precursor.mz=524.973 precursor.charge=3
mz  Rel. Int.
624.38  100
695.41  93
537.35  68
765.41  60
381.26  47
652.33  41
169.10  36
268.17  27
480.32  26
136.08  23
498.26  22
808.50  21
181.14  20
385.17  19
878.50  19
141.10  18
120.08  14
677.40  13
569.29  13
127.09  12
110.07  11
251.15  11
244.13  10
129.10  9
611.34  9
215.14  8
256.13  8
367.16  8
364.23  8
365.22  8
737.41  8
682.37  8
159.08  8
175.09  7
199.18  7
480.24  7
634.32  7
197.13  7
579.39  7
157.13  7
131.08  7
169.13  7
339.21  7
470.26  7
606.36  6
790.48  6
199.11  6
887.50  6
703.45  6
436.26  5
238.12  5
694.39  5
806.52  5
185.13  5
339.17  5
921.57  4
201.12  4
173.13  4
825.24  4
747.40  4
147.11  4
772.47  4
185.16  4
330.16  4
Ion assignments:
- 181.14: y1
- 381.26: y3
- 480.32: y4
- 537.35: y5
- 624.38: y6
- 695.41: y7
- 808.50: y8
- 169.10: b2
- 365.22: b4
- 436.26: b5
- 652.33: b7
- 765.41: b8
- 878.50: b9
- 251.15: y2-NH3
- 364.23: y3-NH3
- 677.40: y7-H2O
- 339.21: y7-H2O++
- 790.48: y8-H2O
- 634.32: b7-H2O
- 747.40: b8-H2O
- 141.10: a2
- 131.08: internal AS-CO
- 157.13: internal LA-CO
- 159.08: internal AS
- 169.13: internal PV-CO
- 173.13: internal LS-CO
- 185.13: internal LA
- 197.13: internal PV
- 201.12: internal LS
- 238.12: internal PAS-H2O
- 244.13: internal SGV
- 256.13: internal PAS
- 330.16: internal SEL
- 385.17: internal PASE
- 498.26: internal PASEL
- 611.34: internal PASELL
Rank 1: APVPASELLASGVLSR(+6)
Confidence: confident
Modified residues: a heavy SILAC label on R16 | Matched intensity: 76% | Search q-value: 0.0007 | Protein: Plectin (PLEC, Q15149) | Protein positions: 3447-3462 | Taxon: Homo sapiens | Neutral mass: 1571.897 Da | Order not shown by the fragments: A1-P2, V3-P4, S6-E7, L14-S15

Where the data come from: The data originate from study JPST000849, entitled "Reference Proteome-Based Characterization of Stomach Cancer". The material is from Homo sapiens. Proteins were subjected to digestion with trypsin. The instrument was Q Exactive, and the fragmentation method was HCD.